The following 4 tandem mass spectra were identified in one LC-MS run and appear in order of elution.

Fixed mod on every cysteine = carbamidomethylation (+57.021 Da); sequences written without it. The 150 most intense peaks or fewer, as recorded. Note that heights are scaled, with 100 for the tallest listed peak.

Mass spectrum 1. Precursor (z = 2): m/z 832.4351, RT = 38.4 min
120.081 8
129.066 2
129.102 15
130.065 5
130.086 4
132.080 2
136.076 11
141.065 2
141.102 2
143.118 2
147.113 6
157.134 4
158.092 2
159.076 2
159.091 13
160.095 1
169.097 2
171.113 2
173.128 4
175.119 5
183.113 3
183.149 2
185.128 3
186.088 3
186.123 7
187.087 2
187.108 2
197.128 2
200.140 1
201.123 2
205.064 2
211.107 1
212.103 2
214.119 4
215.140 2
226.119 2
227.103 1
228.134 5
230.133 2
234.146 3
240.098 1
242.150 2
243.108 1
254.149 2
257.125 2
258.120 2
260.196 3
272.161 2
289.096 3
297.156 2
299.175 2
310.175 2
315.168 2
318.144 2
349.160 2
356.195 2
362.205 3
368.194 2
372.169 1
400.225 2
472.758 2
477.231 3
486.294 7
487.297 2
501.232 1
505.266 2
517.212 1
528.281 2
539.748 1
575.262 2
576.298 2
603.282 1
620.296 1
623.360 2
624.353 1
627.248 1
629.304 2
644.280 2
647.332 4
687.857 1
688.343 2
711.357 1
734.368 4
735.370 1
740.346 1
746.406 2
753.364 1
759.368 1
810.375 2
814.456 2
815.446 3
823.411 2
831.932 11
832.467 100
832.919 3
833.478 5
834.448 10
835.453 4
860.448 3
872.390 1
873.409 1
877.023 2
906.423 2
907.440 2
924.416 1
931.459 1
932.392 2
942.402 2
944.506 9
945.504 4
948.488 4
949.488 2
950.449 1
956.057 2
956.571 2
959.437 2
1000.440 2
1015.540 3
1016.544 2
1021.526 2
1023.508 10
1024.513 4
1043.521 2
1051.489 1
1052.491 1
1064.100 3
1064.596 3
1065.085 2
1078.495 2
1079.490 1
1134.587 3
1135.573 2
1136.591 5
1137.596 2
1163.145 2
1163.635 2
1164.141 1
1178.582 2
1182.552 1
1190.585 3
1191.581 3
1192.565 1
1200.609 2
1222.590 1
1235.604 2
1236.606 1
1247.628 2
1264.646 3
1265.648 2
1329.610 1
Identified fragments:
147.113 y1 +K
362.205 y4 +GGT
477.231 y5 +N[Deamidated]
576.298 y6 +V
647.332 y7 +A
746.406 y8 +V
860.448 y9 +N
1023.508 y10 +Y
1136.591 y11 +I
1264.646 y12 +Q
159.076 b2 +TG
272.161 b3 +L
400.225 b4 +Q
528.281 b5 +Q
129.102 y1-H2O
130.086 y1-NH3
1247.628 y12-NH3
687.857 y13-H2O^2
688.343 y13-NH3^2
141.065 b2-H2O
254.149 b3-H2O
623.360 b6-H2O
136.076 imm(Y)
1024.513 y10+i
1137.596 y11+i
1265.648 y12+i
What it could be:
1) TGLQQIYNVAVN[Deamidated]GGTK 99%
PTMs: deamidation on N12
Molecular formula: C72H118N20O25
Theoretical neutral mass: 1662.8577 Da
Precursor mass error: -1.2 ppm
Share of listed intensity explained: 19%
Stretches of unproven order: T1-G2, G13-T15

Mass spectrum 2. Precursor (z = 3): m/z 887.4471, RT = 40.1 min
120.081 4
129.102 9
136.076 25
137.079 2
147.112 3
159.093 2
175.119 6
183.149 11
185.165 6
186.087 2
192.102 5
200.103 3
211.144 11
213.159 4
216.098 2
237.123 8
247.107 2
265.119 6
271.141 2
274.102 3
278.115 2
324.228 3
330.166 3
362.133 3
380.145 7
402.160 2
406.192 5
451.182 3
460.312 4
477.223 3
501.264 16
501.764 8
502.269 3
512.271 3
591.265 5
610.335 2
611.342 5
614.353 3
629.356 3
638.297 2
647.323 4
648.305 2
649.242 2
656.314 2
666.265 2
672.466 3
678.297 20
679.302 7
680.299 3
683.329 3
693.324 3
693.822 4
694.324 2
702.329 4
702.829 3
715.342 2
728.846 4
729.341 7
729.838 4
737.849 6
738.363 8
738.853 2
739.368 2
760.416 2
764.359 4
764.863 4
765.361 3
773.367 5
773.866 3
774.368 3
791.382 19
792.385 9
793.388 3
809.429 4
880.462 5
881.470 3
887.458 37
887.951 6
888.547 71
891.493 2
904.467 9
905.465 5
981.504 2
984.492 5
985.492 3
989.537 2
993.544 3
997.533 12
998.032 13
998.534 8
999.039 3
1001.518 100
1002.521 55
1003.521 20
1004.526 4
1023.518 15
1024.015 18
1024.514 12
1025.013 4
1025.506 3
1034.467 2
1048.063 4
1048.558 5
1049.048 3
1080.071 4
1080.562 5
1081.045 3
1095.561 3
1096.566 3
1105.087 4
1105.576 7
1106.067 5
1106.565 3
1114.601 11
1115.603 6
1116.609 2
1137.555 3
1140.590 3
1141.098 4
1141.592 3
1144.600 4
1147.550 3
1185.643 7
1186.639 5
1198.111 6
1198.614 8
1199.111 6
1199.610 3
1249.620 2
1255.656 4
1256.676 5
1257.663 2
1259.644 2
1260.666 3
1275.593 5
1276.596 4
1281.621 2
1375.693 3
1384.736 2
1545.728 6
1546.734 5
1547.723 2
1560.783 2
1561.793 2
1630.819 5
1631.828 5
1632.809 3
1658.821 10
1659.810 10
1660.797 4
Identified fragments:
175.119 y1 +R
477.223 y4 +AAC
591.265 y5 +N
678.297 y6 +S
791.382 y7 +L
904.467 y8 +L
1001.518 y9 +P
501.264 y9^2
1114.601 y10 +L
1185.643 y11 +A
1256.676 y12 +A
1384.736 y13 +Q
891.493 y16^2 +RLQ
997.533 y18^2 +PD
1048.063 y19^2 +T
1105.087 y20^2 +N
1140.590 y21^2 +A
1198.111 y22^2 +D
265.119 b2 +YT
380.145 b3 +D
451.182 b4 +A
1275.593 b11
638.297 b11^2
702.329 b12^2 +Q
737.849 b13^2 +A
1545.728 b14 +A
773.367 b14^2
1658.821 b15 +L
984.492 y9-NH3
1096.566 y20-NH3^2
247.107 b2-H2O
362.133 b3-H2O
649.242 b6-NH3
693.324 b12-H2O^2
693.822 b12-NH3^2
728.846 b13-H2O^2
729.341 b13-NH3^2
764.359 b14-H2O^2
764.863 b14-NH3^2
237.123 a2
1630.819 a15
183.149 internal LP-CO
186.087 internal AN
200.103 internal QA
211.144 internal LP
216.098 internal NT
271.141 internal QAA
324.228 internal LPL
402.160 internal TDAN
136.076 imm(Y)
137.079 imm(Y)+i
501.764 y9^2+i
502.269 y9^2+2i
679.302 y6+i
680.299 y6+2i
694.324 b12-NH3^2+i
702.829 b12^2+i
729.838 b13-NH3^2+i
765.361 b14-NH3^2+i
773.866 b14^2+i
774.368 b14^2+2i
792.385 y7+i
793.388 y7+2i
905.465 y8+i
985.492 y9-NH3+i
998.032 y18^2+i
998.534 y18^2+2i
999.039 y18^2+3i
1002.521 y9+i
1003.521 y9+2i
1004.526 y9+3i
1048.558 y19^2+i
1115.603 y10+i
1116.609 y10+2i
1141.098 y21^2+i
1141.592 y21^2+2i
1186.639 y11+i
1198.614 y22^2+i
1199.111 y22^2+2i
1199.610 y22^2+3i
1276.596 b11+i
1546.734 b14+i
1631.828 a15+i
1659.810 b15+i
What it could be:
1) YTDANTPDRLQQAALPLLSNAACR isolated at M+1 99%
PTMs: only the fixed ones
Molecular formula: C112H183N35O38S
Theoretical neutral mass: 2658.3184 Da
Share of listed intensity explained: 64%
Stretches of unproven order: Y1-T2, P7-D8, R9-Q11, A21-C23

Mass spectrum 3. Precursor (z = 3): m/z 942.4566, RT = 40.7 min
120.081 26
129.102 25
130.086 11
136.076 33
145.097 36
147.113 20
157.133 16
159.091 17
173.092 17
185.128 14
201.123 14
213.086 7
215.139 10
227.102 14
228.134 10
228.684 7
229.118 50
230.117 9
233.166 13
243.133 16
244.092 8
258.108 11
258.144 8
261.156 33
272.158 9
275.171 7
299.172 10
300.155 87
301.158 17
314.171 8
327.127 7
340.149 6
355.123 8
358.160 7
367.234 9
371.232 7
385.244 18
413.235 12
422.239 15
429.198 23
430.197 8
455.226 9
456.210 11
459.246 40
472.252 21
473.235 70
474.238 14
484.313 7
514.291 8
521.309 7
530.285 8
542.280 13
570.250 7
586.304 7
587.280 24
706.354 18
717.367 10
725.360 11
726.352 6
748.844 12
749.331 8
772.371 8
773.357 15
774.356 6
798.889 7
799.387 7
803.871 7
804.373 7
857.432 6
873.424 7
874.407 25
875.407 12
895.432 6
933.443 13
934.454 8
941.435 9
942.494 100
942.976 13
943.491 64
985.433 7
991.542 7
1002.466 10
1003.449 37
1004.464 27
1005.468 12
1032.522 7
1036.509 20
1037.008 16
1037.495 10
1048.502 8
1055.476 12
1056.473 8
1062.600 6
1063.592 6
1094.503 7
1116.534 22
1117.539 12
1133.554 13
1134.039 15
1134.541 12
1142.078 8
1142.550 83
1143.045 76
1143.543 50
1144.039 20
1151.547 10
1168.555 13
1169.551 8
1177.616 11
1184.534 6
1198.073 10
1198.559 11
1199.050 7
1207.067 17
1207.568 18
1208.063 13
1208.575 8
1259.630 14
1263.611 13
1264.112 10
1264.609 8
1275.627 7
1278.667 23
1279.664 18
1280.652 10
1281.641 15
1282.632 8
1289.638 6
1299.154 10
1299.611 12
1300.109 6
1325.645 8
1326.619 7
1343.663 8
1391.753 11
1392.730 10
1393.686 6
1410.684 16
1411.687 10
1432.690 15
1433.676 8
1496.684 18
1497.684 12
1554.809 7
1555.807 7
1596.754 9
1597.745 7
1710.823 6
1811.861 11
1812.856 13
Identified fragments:
147.113 y1 +K
261.156 y2 +N
473.235 y4 +PN[Deamidated]
587.280 y5 +N
773.357 y6 +W
874.407 y7 +T
1003.449 y8 +E
1116.534 y9 +I
1343.663 y12 +GGL
1036.509 y18^2
1142.550 y20^2 +PD
1207.067 y21^2 +E
1263.611 y22^2 +L
229.118 b2 +LD
300.155 b3 +A
413.235 b4 +L
542.280 b5 +E
1596.754 b15
798.889 b15^2
129.102 y1-H2O
130.086 y1-NH3
455.226 y4-H2O
456.210 y4-NH3
570.250 y5-NH3
429.198 y7-NH3^2
985.433 y8-H2O
1325.645 y12-H2O
1133.554 y20-H2O^2
1134.039 y20-NH3^2
1198.073 y21-H2O^2
1198.559 y21-NH3^2
1168.555 b21-NH3^2
201.123 a2
272.158 a3
385.244 a4
514.291 a5
157.133 internal AL-CO
185.128 internal AL
213.086 internal PD
215.139 internal LE-CO
227.102 internal EP
228.134 internal GGL
243.133 internal LE
244.092 internal EGG
314.171 internal ALE
725.360 internal PDNRIE
159.091 imm(W)
301.158 b3+i
474.238 y4+i
774.356 y6+i
799.387 b15^2+i
875.407 y7+i
1037.008 y18^2+i
1117.539 y9+i
1134.541 y20-NH3^2+i
1143.045 y20^2+i
1143.543 y20^2+2i
1144.039 y20^2+3i
1207.568 y21^2+i
1208.063 y21^2+2i
1208.575 y21^2+3i
1264.112 y22^2+i
1264.609 y22^2+2i
1597.745 b15+i
What it could be:
1) LDALEPDNRIESEGGLIETWNPN[Deamidated]NK 90%
2) LDALEPDNRIESEGGLIETWNPNN[Deamidated]K 10%
The fragments leave the site open.
PTMs: deamidation on N23
Molecular formula: C121H189N33O45
Theoretical neutral mass: 2824.3515 Da
Precursor mass error: -1.3 ppm
Share of listed intensity explained: 53%
Stretches of unproven order: L1-D2, P6-D7, N8-E13, P22-N23

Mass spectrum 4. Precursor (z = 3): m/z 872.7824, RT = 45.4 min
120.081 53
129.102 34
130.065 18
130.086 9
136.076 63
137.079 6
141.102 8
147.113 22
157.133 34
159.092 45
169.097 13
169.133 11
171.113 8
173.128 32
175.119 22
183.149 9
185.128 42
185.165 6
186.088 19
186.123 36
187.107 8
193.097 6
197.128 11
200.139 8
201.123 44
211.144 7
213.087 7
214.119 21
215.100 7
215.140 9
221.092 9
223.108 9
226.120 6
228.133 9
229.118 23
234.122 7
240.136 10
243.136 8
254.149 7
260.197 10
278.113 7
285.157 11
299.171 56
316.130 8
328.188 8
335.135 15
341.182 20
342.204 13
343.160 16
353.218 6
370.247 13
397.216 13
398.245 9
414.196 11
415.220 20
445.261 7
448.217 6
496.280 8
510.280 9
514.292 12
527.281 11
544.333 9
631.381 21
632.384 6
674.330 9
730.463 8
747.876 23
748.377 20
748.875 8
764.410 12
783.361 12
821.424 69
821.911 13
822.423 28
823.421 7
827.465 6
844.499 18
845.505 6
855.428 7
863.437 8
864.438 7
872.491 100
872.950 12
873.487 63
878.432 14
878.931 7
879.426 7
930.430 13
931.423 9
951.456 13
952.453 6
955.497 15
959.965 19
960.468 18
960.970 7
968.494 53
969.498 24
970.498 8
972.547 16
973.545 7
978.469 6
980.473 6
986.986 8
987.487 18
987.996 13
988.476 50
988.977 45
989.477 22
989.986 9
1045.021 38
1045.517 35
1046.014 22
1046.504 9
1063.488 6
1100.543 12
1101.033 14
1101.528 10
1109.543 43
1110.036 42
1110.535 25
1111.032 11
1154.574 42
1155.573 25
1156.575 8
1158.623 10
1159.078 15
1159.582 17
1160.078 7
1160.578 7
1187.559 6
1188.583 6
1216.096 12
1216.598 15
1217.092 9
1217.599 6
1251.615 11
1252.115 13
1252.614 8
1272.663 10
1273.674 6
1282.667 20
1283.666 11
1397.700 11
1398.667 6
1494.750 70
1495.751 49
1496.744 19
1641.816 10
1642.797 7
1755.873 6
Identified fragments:
175.119 y1 +R
764.410 y7
821.424 y8 +G
968.494 y9 +F
1154.574 y10 +W
1282.667 y11 +K
1397.700 y12 +D
1494.750 y13 +P
747.876 y13^2
1641.816 y14 +F
1755.873 y15 +N
878.432 y15^2
959.965 y16^2 +Y
988.476 y17^2 +G
1045.021 y18^2 +L
1109.543 y19^2 +E
1159.078 y20^2 +V
1216.096 y21^2 +N
1251.615 y22^2 +A
185.128 b2 +IA
299.171 b3 +N
398.245 b4 +V
527.281 b5 +E
1100.543 y19-H2O^2
157.133 a2
370.247 a4
171.113 internal LG
186.088 internal AN
186.123 internal NV-CO
193.097 internal GY-CO
201.123 internal VE-CO
213.087 internal PD
214.119 internal NV
215.140 internal EL-CO
221.092 internal GY
229.118 internal VE
243.136 internal EL
278.113 internal YN
285.157 internal ANV
335.135 internal GYN
341.182 internal PDK
342.204 internal VEL
343.160 internal NVE
414.196 internal ANVE
448.217 internal LGYN
674.330 internal PDKWF
120.081 imm(F)
136.076 imm(Y)
159.092 imm(W)
137.079 imm(Y)+i
748.377 y13^2+i
748.875 y13^2+2i
822.423 y8+i
823.421 y8+2i
878.931 y15^2+i
879.426 y15^2+2i
960.468 y16^2+i
960.970 y16^2+2i
969.498 y9+i
970.498 y9+2i
988.977 y17^2+i
989.477 y17^2+2i
989.986 y17^2+3i
1045.517 y18^2+i
1046.014 y18^2+2i
1110.036 y19^2+i
1110.535 y19^2+2i
1111.032 y19^2+3i
1155.573 y10+i
1156.575 y10+2i
1159.582 y20^2+i
1160.078 y20^2+2i
1160.578 y20^2+3i
1216.598 y21^2+i
1217.092 y21^2+2i
1217.599 y21^2+3i
1252.115 y22^2+i
1252.614 y22^2+2i
1283.666 y11+i
1495.751 y13+i
1496.744 y13+2i
What it could be:
1) IANVELGYNFPDKWFGGYVNGVR isolated at M+1 90%
PTMs: none
Molecular formula: C123H175N31O33
Theoretical neutral mass: 2614.2969 Da
Share of listed intensity explained: 66%
Stretches of unproven order: G17-V22

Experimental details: Protease for the digest: trypsin. Instrument: Q Exactive HF, HCD.